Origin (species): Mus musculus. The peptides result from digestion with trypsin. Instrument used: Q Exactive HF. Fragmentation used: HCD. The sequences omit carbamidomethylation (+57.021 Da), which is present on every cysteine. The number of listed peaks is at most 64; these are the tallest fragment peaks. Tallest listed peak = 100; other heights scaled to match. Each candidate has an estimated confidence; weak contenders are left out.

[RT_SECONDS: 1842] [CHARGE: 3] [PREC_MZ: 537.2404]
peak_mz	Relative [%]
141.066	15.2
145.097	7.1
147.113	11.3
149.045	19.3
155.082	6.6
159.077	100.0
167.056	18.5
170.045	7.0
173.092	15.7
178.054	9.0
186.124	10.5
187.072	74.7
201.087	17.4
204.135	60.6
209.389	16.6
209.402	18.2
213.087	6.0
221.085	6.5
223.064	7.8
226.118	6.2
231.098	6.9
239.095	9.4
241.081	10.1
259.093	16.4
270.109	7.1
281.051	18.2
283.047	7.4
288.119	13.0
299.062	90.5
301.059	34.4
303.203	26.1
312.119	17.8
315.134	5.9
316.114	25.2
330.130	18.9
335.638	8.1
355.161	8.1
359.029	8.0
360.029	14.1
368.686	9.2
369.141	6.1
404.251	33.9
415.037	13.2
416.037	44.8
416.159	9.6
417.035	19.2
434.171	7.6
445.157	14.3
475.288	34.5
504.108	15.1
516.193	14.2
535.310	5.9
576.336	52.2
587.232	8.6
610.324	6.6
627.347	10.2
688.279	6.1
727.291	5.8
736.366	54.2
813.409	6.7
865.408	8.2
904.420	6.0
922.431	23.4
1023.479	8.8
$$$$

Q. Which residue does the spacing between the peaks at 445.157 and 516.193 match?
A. Between the peaks lies a gap of 71.036, matching alanine (A), for which the residue mass is 71.037.

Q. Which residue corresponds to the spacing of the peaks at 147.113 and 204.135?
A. The residue mass of glycine (G) is 57.021, which matches the gap of 57.022.

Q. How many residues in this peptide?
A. Its length is 16 residues.

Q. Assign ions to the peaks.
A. y1 (147.11); y2 (204.14); y3 (303.20); y4 (404.25); y5 (475.29); y6 (576.34); y7 (736.37); y7++ (368.69); y8 (865.41); y9 (922.43); y10 (1023.48); b2 (187.07); b3 (316.11); b4 (445.16); b5 (516.19); b6 (587.23); b7 (688.28); y2-H2O (186.12); y9-H2O (904.42); b8-H2O (727.29); a2 (159.08); a3 (288.12); int. AT-CO (145.10); int. AT-H2O (155.08); int. AT (173.09); int. AE (201.09); int. EE-CO (231.10); int. EE-H2O (241.08); int. EE (259.09); int. AEE-H2O (312.12); int. AEE (330.13); int. CTAT (434.17)

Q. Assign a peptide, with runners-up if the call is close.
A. DAEEAATGECTATVGK
ID confidence: 99%

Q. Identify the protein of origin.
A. Kininogen-1 (Kng1, O08677), residues 98 to 113.

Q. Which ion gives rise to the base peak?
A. Identity of m/z 159.077: a2 - the first 2 residues (DA), charge 1+, minus CO.

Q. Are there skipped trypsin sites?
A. Zero missed sites.

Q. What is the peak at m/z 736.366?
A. m/z 736.366 = y7; the last 7 residues (CTATVGK), charge 1+.